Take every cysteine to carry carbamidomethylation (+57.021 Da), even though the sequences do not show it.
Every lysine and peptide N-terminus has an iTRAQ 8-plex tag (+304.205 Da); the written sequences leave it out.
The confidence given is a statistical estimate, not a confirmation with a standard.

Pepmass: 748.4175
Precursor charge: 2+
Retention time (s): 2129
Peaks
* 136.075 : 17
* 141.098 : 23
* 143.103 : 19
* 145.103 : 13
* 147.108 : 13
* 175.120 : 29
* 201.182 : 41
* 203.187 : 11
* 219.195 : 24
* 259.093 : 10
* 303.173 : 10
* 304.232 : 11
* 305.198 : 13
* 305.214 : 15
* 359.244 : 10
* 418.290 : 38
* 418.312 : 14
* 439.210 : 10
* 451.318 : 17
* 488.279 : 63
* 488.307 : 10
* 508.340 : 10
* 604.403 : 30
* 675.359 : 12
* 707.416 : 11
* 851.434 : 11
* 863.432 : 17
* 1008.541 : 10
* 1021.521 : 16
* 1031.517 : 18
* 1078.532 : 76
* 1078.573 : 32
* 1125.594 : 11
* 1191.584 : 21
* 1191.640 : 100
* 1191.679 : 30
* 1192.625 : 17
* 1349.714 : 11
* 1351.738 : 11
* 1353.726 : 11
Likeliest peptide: IGGLTFDELAR, probability 99%
Monoisotopic mass: 1494.8349 Da; Share of listed intensity explained: 25%; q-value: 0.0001
Fragment annotation: 175.120 (y1+ +R) | 359.244 (y3+ +LA) | 488.279 (y4+ +E) | 851.434 (y7+ +TFD) | 1021.521 (y9+ +GL) | 1078.573 (y10+ +G) | 418.290 (b1+ +I) | 305.214 (tag ion)

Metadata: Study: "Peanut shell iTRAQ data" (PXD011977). Taxon: Arachis hypogaea. Recorded for this sample: run type: fraction series; material: shell; extract: high-pH reversed-phase peptide fraction; itraq channels: mixed treatment conditions. The enzyme used for digestion was trypsin. What were the spectra measured on? TripleTOF 5600.